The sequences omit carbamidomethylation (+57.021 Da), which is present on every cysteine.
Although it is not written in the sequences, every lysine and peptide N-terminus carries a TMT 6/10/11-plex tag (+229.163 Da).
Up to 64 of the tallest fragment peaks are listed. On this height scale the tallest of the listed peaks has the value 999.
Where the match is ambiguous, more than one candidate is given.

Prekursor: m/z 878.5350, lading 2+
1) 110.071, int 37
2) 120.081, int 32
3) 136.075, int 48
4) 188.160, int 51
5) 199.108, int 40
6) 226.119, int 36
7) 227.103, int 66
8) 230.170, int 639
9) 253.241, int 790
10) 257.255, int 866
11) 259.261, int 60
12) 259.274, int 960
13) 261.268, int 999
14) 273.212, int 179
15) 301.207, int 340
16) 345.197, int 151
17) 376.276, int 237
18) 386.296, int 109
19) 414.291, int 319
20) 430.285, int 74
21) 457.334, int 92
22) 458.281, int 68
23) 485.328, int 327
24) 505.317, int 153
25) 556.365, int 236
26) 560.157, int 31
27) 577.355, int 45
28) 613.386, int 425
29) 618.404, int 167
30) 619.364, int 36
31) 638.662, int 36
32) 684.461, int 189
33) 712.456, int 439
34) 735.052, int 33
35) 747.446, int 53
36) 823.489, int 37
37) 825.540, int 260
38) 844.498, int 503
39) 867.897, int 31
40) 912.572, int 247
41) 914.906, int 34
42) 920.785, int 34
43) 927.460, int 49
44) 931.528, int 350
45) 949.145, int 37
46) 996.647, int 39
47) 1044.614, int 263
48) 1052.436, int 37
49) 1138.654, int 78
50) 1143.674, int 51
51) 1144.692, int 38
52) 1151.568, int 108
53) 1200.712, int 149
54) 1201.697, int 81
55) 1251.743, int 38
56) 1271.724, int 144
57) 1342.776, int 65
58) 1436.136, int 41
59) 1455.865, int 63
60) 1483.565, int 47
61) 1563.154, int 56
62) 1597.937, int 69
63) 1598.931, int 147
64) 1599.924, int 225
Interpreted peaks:
* 376.276 = y1 +K
* 505.317 = y2 +E
* 618.404 = y3 +L
* 747.446 = y4 +E
* 844.498 = y5 +P
* 931.528 = y6 +S
* 1044.614 = y7 +I
* 1143.674 = y8 +V
* 1200.712 = y9 +G
* 1342.776 = y11 +AA
* 1455.865 = y12 +L
* 301.207 = b1 +A
* 414.291 = b2 +L
* 485.328 = b3 +A
* 556.365 = b4 +A
* 613.386 = b5 +G
* 712.456 = b6 +V
* 825.540 = b7 +I
* 912.572 = b8 +S
* 1251.743 = b11 +PEL
* 273.212 = a1
* 386.296 = a2
* 457.334 = a3
* 684.461 = a6
* 199.108 = PE-CO internal
* 227.103 = PE internal
* 230.170 = intact tag
Interpretation: ALAAGVISPELEK
Assignment confidence: 99%
Share of listed intensity explained: 51%
Cleavages seen: 12 of 12
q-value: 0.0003
Protein match: arginine--tRNA ligase (MGAL_10B089618, A0A8B6FFP7)
Residues: 34-46
Precursor neutral mass: 1755.055 Da

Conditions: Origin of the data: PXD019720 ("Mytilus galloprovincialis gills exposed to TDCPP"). This one is from Mytilus galloprovincialis. Recorded for this sample: run type: fraction series; material: gills; mixed conditions: control, solvent control (acetone) and TDCPP 10 µg/L at 7 and 28 days; extract: high pH reversed-phase peptide fraction; fraction: fraction 5. Peptides were generated by digestion with trypsin. Mass spectrometer used: LTQ Orbitrap Elite.